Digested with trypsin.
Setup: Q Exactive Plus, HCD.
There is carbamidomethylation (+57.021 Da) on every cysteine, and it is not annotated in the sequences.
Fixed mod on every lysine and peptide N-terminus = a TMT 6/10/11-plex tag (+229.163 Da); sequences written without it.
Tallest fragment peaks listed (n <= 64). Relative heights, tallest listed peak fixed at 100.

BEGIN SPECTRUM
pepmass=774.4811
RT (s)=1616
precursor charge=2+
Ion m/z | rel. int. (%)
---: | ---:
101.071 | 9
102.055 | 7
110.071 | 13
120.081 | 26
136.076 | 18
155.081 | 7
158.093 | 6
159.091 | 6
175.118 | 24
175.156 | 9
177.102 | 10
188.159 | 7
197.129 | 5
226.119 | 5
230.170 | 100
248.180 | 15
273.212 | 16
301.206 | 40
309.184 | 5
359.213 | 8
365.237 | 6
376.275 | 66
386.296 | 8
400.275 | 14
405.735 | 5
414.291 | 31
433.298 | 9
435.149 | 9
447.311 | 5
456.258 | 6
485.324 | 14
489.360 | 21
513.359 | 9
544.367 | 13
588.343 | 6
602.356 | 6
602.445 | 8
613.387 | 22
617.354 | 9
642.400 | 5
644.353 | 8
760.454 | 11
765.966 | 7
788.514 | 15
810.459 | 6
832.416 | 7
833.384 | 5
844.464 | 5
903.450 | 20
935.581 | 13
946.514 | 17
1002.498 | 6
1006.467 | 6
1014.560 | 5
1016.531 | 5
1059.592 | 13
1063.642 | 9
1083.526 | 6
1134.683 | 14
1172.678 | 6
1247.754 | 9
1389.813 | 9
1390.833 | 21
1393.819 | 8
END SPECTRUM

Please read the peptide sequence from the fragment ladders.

Precursor: m/z 774.4811; charge: 2+; neutral mass: 1546.948 Da.

Take water plus a proton (19.018) as the start and read the y series from the C-terminus:
y1 376.275: +357.257 = K(+229.16)
y2 489.360: +113.085 = L/I
y3 602.445: +113.085 = L/I
y(n) 788.514: +186.069 = a gap (could be W, or A + D, or E + G, in either order)
y(n) 935.581: +147.067 = F
y(n) 1063.642: +128.061 = Q
y(n) 1134.683: +71.041 = A
y(n) 1247.754: +113.071 = L/I
Last y -> MH+ (whole peptide): 300.20 = A with the terminal +229.16

b series, read from the N-terminus, beginning at a proton (1.007):
b1 301.206: +300.199 = A with the terminal +229.16
b2 414.291: +113.085 = L/I
b3 485.324: +71.033 = A
b4 613.387: +128.063 = Q
b5 760.454: +147.067 = F
b(n) 946.514: +186.060 = a gap (could be W, or A + D, or E + G, in either order)
b(n) 1059.592: +113.078 = L/I
b(n) 1172.678: +113.086 = L/I
From the last b ion up to MH+ less water: 357.27 = K(+229.16)

Reading, N- to C-terminus: ALAQF[186.060]LLK (unresolved stretches are given as masses). I and L are not distinguished.

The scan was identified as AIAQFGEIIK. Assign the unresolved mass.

GE accounts for the 186.060 gap (calc. 186.064).
Total: 1546.949 Da calculated, 1546.948 Da from the precursor.

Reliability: secure, 99%
Fragment assignments: tag ion = 230.170, y1 = 376.275, b1 = 301.206, b2 = 414.291, immonium F = 120.081, b4 = 613.387, y2 = 489.360, b7 = 946.514, a1 = 273.212, y5 = 788.514, b3 = 485.324, y8 = 1134.683, b8 = 1059.592, y6 = 935.581, b5 = 760.454, y9 = 1247.754, immonium Q = 101.071, y7 = 1063.642, y3 = 602.445, a2 = 386.296, immonium E = 102.055, precursor-NH3^2+ = 765.966, b9 = 1172.678